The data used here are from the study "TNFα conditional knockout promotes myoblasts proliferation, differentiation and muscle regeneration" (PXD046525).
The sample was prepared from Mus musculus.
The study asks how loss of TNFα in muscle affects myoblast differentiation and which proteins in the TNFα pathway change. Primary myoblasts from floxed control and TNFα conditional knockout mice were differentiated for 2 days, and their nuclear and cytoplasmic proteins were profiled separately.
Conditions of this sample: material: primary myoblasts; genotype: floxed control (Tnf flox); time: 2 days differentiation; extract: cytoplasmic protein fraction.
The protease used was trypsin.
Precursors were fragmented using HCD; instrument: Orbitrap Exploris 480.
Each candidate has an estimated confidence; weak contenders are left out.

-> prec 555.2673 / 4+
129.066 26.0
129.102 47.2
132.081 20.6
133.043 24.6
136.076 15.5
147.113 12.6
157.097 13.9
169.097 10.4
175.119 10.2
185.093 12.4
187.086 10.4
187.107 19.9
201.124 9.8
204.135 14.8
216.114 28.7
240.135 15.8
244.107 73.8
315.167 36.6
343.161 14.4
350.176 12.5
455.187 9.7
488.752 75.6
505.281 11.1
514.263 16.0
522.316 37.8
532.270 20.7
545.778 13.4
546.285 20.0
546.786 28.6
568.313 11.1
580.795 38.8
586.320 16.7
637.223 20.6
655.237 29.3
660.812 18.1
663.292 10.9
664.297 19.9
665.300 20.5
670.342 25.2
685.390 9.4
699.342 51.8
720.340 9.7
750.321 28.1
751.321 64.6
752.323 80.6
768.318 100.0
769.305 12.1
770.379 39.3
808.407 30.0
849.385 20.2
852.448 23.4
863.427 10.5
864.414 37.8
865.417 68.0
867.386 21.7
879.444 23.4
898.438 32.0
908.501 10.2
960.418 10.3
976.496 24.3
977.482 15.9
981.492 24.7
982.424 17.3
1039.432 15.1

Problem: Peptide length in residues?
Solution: The peptide is 21 residues long.

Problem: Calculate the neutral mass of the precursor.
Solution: Neutral mass: 2217.040 Da; formula: (m/z − 1.00728) × 4.

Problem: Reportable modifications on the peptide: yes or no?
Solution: Yes, it bears carbamidomethylation on C9.

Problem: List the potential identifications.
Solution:
* RLEDQGAQC(cam)PSPAGGGDPLHR [99%]

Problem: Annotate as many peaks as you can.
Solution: 133.043 = immonium C(cam) | 175.119 = y1 | 350.176 = b6^2 | 455.187 = int PAGGGD | 488.752 = y10^2 | 514.263 = b4 | 522.316 = y4 | 532.270 = y11^2 | 580.795 = y12^2 | 660.812 = y13^2 | 699.342 = b6 | 770.379 = b7 | 808.407 = y8 | 879.444 = y9 | 898.438 = b8 | 976.496 = y10

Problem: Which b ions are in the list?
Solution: b4, b6, b7 and b8.